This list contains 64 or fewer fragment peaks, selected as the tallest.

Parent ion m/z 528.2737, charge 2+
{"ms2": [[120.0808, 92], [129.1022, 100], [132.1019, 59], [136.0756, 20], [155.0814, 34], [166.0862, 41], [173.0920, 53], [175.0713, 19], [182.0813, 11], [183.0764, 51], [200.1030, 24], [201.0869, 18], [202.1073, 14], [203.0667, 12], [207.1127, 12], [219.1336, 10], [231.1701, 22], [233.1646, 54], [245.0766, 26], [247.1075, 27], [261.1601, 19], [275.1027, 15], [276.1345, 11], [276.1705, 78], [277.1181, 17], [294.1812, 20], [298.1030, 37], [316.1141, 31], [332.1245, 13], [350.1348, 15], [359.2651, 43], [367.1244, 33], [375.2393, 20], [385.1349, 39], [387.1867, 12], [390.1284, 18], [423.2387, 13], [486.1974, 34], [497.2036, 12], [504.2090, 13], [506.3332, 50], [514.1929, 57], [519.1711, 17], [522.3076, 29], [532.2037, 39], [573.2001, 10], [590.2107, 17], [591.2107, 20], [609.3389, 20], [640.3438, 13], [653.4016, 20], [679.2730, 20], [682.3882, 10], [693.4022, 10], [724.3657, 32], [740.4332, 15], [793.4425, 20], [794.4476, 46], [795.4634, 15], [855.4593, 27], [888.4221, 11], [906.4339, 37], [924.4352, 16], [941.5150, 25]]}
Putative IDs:
- EADSFFKVL - 99%
PTMs: none
Formula: C50H74N10O15
Monoisotopic mass: 1054.5335 Da
Intensity explained: 43%
Cleavages seen: 7 of 8
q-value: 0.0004
Source protein: BLOC-2 complex member HPS3 (HPS3, Q969F9)
Protein positions: 758-766
Species: Homo sapiens
Peak annotations: [(120.08, "imm. F"), (132.10, "y1+"), (173.09, "a2+"), (183.08, "b2-H2O+"), (201.09, "b2+"), (231.17, "y2+"), (298.10, "b3-H2O+"), (316.11, "b3+"), (332.12, "internal DSF-H2O"), (350.13, "internal DSF"), (359.27, "y3+"), (375.24, "internal FKV"), (385.13, "b4-H2O+"), (423.24, "internal FFK"), (497.20, "internal DSFF"), (506.33, "y4+"), (522.31, "internal FFKV"), (532.20, "b5-H2O+"), (653.40, "y5+"), (679.27, "b6-H2O+"), (740.43, "y6+"), (855.46, "y7+"), (906.43, "b8-H2O+")]

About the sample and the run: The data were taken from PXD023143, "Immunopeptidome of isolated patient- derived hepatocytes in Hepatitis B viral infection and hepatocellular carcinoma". Sample origin: Homo sapiens. The samples were not digested with a protease. Instrument: Orbitrap Fusion Lumos, HCD.